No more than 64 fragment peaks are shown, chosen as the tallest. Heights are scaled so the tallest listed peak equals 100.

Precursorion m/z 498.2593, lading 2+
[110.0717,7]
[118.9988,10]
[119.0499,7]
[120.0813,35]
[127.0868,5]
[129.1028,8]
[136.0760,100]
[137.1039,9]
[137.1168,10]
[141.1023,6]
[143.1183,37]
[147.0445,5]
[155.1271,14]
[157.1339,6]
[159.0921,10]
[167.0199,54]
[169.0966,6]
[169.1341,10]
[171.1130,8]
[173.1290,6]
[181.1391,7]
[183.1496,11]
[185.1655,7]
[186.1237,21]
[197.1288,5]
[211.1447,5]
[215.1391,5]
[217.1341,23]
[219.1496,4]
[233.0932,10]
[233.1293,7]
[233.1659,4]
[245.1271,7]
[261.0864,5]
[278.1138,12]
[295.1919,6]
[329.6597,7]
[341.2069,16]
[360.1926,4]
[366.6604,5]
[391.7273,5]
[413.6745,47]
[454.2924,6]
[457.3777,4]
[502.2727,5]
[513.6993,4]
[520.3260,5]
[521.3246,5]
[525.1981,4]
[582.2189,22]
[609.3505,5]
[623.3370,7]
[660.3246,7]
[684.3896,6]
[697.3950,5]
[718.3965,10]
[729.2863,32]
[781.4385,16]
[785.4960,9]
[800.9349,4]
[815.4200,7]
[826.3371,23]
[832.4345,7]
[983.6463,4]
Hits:
1) YNYTLWK[Label:13C(6)15N(2)] | 0.80
2) other | 0.20
Peak identities:
[110.0717,7] = none
[118.9988,10] = none
[119.0499,7] = none
[120.0813,35] = none
[127.0868,5] = none
[129.1028,8] = none
[136.0760,100] = immonium Y
[137.1039,9] = none
[137.1168,10] = y1-H2O
[141.1023,6] = none
[143.1183,37] = none
[147.0445,5] = none
[155.1271,14] = y1
[157.1339,6] = none
[159.0921,10] = immonium W
[167.0199,54] = none
[169.0966,6] = none
[169.1341,10] = none
[171.1130,8] = none
[173.1290,6] = none
[181.1391,7] = none
[183.1496,11] = none
[185.1655,7] = none
[186.1237,21] = none
[197.1288,5] = none
[211.1447,5] = none
[215.1391,5] = none
[217.1341,23] = none
[219.1496,4] = none
[233.0932,10] = none
[233.1293,7] = none
[233.1659,4] = none
[245.1271,7] = none
[261.0864,5] = b2-NH3
[278.1138,12] = b2
[295.1919,6] = none
[329.6597,7] = none
[341.2069,16] = y2
[360.1926,4] = none
[366.6604,5] = none
[391.7273,5] = none
[413.6745,47] = none
[454.2924,6] = y3
[457.3777,4] = none
[502.2727,5] = none
[513.6993,4] = none
[520.3260,5] = none
[521.3246,5] = none
[525.1981,4] = b4-NH3
[582.2189,22] = none
[609.3505,5] = none
[623.3370,7] = none
[660.3246,7] = none
[684.3896,6] = none
[697.3950,5] = none
[718.3965,10] = y5
[729.2863,32] = none
[781.4385,16] = none
[785.4960,9] = none
[800.9349,4] = none
[815.4200,7] = y6-NH3
[826.3371,23] = none
[832.4345,7] = y6
[983.6463,4] = none

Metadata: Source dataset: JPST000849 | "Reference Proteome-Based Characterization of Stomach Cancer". Organism(s): Homo sapiens. Recorded for this sample: strain: SNU-1; material: cells; health: stomach cancer; fraction: fraction 7. Enzyme used for proteolysis: trypsin. The instrument was Q Exactive, and the fragmentation method was HCD.